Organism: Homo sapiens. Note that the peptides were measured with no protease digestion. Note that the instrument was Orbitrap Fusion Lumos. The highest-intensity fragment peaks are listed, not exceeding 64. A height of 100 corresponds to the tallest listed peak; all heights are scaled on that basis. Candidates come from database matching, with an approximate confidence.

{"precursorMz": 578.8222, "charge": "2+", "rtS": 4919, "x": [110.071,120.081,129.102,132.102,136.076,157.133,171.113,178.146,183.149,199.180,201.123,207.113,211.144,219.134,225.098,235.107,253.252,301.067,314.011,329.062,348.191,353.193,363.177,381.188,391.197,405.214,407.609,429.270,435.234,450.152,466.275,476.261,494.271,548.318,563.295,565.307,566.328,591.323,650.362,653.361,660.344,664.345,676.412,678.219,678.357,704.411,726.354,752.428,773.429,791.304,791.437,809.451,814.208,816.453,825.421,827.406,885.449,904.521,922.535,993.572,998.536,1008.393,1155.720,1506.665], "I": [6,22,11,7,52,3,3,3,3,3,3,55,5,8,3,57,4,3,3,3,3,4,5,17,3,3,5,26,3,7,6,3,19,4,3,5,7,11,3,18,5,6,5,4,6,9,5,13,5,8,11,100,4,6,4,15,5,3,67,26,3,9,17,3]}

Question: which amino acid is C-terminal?
Residue: leucine or isoleucine (L/I).

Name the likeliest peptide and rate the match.
YAIGVSHPLSI - 0.99

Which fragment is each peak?
imm H = 110.071; y1 = 132.102; imm Y = 136.076; internal-IG = 171.113; internal-PL-CO = 183.149; y2-H2O = 201.123; a2 = 207.113; internal-PL = 211.144; y2 = 219.134; internal-SH = 225.098; b2 = 235.107; b3 = 348.191; internal-GVSH = 381.188; b4 = 405.214; y4 = 429.270; internal-SHPL = 435.234; y5-H2O = 548.318; y5 = 566.328; y6 = 653.361; y7 = 752.428; y8-H2O = 791.437; y8 = 809.451; b8 = 825.421; y9-H2O = 904.521; y9 = 922.535; y10 = 993.572

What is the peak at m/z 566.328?
Assignment for m/z 566.328: y5, i.e. the last 5 residues (HPLSI), charge 1+.